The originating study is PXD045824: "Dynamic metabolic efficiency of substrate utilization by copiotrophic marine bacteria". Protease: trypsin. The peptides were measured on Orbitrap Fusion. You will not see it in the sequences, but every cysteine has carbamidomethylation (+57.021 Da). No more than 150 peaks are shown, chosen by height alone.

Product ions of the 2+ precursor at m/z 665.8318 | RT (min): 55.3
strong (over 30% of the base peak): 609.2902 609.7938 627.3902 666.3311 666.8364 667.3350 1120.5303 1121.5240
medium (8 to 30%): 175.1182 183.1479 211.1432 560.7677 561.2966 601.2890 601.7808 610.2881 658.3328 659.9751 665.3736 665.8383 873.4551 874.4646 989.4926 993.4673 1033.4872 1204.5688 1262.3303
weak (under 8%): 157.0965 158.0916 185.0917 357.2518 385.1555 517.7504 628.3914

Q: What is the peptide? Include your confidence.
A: LPSCMDNRPLK, probability 99%

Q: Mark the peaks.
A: int(PS-CO) = 157.0965 | a2 = 183.1479 | int(PS) = 185.0917 | b2 = 211.1432 | y3 = 357.2518 | y9++ = 560.7677 | y10++ = 609.2902 | y10++ isotope = 609.7938 | y5 = 627.3902 | y5 isotope = 628.3914 | y7 = 873.4551 | y8 = 1033.4872 | y9 = 1120.5303 | y9 isotope = 1121.5240

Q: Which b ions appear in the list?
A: b2.

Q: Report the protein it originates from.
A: UvrABC system protein B (uvrB, Q5LVZ9, Ruegeria pomeroyi), residues 395 to 405.

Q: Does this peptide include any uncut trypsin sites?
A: Missed cleavages: none.

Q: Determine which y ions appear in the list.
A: y3, y5, y7, y8, y9 and y10.